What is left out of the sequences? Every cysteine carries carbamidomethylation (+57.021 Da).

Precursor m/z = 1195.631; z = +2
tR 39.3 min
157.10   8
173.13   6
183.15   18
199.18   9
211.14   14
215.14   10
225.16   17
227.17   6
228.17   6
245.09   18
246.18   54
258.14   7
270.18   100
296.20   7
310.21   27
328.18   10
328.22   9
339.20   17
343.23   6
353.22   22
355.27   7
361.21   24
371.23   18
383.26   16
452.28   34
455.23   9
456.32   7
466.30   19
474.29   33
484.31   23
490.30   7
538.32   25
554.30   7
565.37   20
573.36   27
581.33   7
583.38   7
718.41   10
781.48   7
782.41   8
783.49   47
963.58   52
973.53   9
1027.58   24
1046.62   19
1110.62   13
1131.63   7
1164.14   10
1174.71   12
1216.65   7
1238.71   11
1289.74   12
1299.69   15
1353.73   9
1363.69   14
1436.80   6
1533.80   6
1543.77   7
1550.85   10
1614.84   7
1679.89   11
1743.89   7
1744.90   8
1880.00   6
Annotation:
- y2+ +VK, 246.18
- y3+ +D, 361.21
- y4+ +L, 474.29
- y5+ +V, 573.36
- y7+ +PI, 783.49
- y9+ +PM(ox), 1027.58
- b2+ +GV, 157.10
- b3+ +I, 270.18
- b4+ +I, 383.26
- b5+ +T, 484.31
- b6+ +V, 583.38
- b9+ +ENF, 973.53
- b11+ +DK, 1216.65
- b12+ +M(ox), 1363.69
- y2-H2O+, 228.17
- y9-CH4SO+, 963.58
- y10-CH4SO+, 1110.62
- y11-CH4SO+, 1238.71
- y12-CH4SO+, 1353.73
- y14-CH4SO+, 1614.84
- y15-CH4SO+, 1743.89
- b5-H2O+, 466.30
- b6-H2O+, 565.37
- b12-CH4SO+, 1299.69
- b14-CH4SO+, 1543.77
- a4+, 355.27
- a5+, 456.32
- internal PI-CO, 183.15
- internal II-CO, 199.18
- internal PI, 211.14
- internal IT, 215.14
- internal II, 227.17
- internal M(ox)P, 245.09
- internal PIV, 310.21
- internal VLD, 328.18
- internal IIT, 328.22
- internal PM(ox)PI, 455.23
- internal PIVLD, 538.32
- internal PM(ox)PIV, 554.30
- y15-CH4SO+ isotope, 1744.90
Peptide: GVIITVENFDKM(ox)PM(ox)PIVLDVK [99%]
PTMs: oxidation on M12 and oxidation on M14 | Matched intensity: 73% | Bonds covered: 13 of 20 | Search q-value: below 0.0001 | Protein match: Aminopeptidase N-like protein peptidase family M1 (Fjoh_3437, A5FEB2) | Taxon: Flavobacterium johnsoniae | Precursor neutral mass: 2389.247 Da | Residues whose order the peaks leave open: G1-V2, E7-F9, D10-K11, P13-M14, P15-I16, V20-K21

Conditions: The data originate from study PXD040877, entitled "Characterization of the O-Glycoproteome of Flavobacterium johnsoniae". The analysed material came from Flavobacterium johnsoniae UW101. Cells fractionated into membrane, soluble and culture fluid; SDS-PAGE, 12 gel bands excised, in-gel trypsin digestion; label-free LC-MS/MS on Orbitrap Fusion Lumos. The proteins underwent trypsin digestion. Acquisition instrument: Orbitrap Fusion Lumos.